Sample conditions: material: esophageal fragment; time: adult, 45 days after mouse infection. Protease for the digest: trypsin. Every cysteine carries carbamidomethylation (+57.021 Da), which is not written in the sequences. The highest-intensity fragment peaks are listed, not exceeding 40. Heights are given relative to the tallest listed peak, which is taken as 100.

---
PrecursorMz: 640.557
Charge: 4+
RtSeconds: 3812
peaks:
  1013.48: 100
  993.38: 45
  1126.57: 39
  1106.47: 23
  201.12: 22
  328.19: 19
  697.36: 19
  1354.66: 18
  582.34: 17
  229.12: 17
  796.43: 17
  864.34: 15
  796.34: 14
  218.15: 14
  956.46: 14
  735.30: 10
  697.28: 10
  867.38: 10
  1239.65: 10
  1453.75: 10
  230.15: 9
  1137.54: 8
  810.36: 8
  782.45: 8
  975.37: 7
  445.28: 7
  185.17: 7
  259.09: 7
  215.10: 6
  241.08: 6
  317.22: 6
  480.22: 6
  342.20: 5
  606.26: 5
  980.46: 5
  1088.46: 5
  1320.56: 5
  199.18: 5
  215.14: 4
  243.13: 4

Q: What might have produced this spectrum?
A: TKESCEEELVDLLGCVDHQVAK
Confidence: 0.99
Alternative assignments: none in contention

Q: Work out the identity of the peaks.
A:
| m/z | ion |
|---|---|
| 1013.48 | y9+ |
| 993.38 | b8+ |
| 1126.57 | y10+ |
| 1106.47 | b9+ |
| 201.12 | y2-NH3+ |
| 328.19 | internal LVD |
| 697.36 | y6+ |
| 582.34 | y5+ |
| 229.12 | internal DL |
| 796.43 | y7+ |
| 864.34 | b7+ |
| 218.15 | y2+ |
| 956.46 | y8+ |
| 735.30 | b6+ |
| 1239.65 | y11+ |
| 1453.75 | y13+ |
| 230.15 | b2+ |
| 975.37 | b8-H2O+ |
| 445.28 | y4+ |
| 259.09 | internal EE |
| 215.10 | b4-NH3++ |
| 241.08 | internal EE-H2O |
| 317.22 | y3+ |
| 480.22 | internal VDHQ |
| 342.20 | internal ELV |
| 606.26 | b5+ |
| 1088.46 | b9-H2O+ |
| 1320.56 | b11+ |
| 215.14 | internal EL-CO |
| 243.13 | internal EL |

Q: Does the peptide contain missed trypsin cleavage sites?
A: 1 skipped, after K2.

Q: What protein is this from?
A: UCR_hinge domain-containing protein (G4VT15), residues 40 to 61.